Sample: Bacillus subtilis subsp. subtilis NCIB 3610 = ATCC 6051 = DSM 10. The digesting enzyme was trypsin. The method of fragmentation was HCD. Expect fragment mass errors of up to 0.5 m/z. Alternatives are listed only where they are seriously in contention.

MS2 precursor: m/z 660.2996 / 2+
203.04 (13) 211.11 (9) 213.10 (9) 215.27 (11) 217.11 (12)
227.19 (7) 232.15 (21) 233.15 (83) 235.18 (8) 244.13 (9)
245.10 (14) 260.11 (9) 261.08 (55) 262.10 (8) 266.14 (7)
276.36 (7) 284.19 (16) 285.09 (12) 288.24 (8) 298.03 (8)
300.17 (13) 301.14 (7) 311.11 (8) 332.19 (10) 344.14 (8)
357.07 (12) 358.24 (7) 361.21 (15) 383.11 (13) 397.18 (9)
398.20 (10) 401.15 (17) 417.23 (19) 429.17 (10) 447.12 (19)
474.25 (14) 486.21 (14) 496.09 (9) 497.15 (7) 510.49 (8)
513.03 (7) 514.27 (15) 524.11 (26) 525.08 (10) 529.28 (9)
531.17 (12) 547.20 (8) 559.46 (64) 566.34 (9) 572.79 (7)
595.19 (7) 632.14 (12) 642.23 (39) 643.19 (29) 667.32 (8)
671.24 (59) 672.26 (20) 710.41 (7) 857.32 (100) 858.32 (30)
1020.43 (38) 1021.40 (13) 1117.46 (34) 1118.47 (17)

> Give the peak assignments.
232.15 is y2, 361.21 is y3, 524.11 is y4, 671.24 is y5, 857.32 is y6, 429.17 is y6^2, 1020.43 is y7, 1117.46 is y8, 559.46 is y8^2, 595.19 is y9^2, 203.04 is b2, 300.17 is b3, 344.14 is y3-NH3, 525.08 is y4 13C, 672.26 is y5 13C, 858.32 is y6 13C, 1021.40 is y7 13C, 1118.47 is y8 13C

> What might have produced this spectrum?
#1 MAPYWFYEGR - 99%

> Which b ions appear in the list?
b2 and b3.

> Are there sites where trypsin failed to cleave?
Zero.

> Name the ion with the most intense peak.
m/z 857.32 is identified as y6, representing the last 6 residues (WFYEGR), charge 1+.